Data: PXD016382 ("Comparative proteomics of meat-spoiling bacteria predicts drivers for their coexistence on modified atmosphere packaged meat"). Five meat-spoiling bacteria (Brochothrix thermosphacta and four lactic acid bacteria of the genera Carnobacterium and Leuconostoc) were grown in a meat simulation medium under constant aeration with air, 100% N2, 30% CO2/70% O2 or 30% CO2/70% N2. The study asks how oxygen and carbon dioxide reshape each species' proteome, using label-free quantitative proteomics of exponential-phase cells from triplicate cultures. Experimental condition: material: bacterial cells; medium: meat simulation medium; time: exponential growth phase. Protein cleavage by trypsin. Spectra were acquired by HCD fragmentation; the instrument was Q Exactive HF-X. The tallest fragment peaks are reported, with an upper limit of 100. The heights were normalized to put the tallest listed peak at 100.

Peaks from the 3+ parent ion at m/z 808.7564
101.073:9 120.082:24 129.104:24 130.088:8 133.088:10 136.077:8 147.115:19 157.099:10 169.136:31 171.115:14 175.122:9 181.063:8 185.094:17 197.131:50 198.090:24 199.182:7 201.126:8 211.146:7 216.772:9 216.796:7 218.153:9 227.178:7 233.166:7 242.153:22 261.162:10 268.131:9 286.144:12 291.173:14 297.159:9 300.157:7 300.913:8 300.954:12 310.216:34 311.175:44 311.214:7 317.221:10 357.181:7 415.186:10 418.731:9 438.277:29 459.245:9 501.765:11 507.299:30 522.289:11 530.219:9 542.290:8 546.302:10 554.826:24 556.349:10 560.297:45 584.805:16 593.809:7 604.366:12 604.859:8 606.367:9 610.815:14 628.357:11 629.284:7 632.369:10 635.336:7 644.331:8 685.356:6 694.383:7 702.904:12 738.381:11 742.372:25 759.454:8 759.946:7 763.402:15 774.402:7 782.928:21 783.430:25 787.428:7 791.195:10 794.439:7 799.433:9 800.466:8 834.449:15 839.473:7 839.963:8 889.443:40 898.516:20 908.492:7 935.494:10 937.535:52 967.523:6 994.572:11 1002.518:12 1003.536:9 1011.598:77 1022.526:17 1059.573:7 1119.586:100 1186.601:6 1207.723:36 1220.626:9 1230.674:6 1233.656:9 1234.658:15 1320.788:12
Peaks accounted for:
- 147.12: y1+
- 218.15: y2+
- 317.22: y3+
- 632.37: y6+
- 763.40: y7+
- 834.45: y8+
- 935.49: y9+
- 1022.53: y10+
- 1119.59: y11+
- 560.30: y11++
- 1220.63: y12+
- 610.82: y12++
- 171.12: b2+
- 300.16: b3+
- 415.19: b4+
- 530.22: b5+
- 742.37: b7+
- 889.44: b8+
- 1002.52: b9+
- 129.10: y1-H2O+
- 130.09: y1-NH3+
- 201.13: y2-NH3+
- 459.25: y9-H2O++
- 1186.60: b11-H2O+
- 268.13: int(TPS-H2O)
- 286.14: int(TPS)
- 357.18: int(PSTA)
- 120.08: Imm-F
What it could be: {"IGEDDLVFITTTPSTAMESVVAK": "confident, 99%"}
Molecular formula: C106H174N24O38S
Precursor mass error: +13.7 ppm
Explained intensity: 32%
Order not fixed by the main ion series: I1-G2, L6-V7, E18-V20